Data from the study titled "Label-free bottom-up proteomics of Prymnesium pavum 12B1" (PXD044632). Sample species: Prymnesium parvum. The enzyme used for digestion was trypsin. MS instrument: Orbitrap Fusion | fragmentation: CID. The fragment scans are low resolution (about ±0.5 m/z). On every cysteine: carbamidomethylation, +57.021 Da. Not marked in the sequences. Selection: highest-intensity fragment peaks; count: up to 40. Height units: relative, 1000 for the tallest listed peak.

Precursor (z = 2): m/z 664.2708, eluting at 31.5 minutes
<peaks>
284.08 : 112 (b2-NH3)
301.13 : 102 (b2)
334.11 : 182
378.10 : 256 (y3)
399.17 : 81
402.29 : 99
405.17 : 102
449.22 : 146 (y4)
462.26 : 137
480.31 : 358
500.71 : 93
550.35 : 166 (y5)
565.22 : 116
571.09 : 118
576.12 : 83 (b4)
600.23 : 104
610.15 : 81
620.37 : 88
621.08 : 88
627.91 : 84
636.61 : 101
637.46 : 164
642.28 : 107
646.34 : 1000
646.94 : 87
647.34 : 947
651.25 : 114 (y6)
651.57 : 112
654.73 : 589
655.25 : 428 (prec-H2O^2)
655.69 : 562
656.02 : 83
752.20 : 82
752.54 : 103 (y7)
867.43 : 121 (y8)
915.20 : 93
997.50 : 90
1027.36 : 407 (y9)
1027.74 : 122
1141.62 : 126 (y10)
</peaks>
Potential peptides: {"WNCDTTTACAK": 0.99}
PTMs: only the fixed ones
Calculated monoisotopic mass: 1326.5333 Da
Error: -4.7 ppm
Explained intensity: 27%
Backbone bonds with an ion: 8 of 10
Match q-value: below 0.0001
Residues the ladder does not order: C9-K11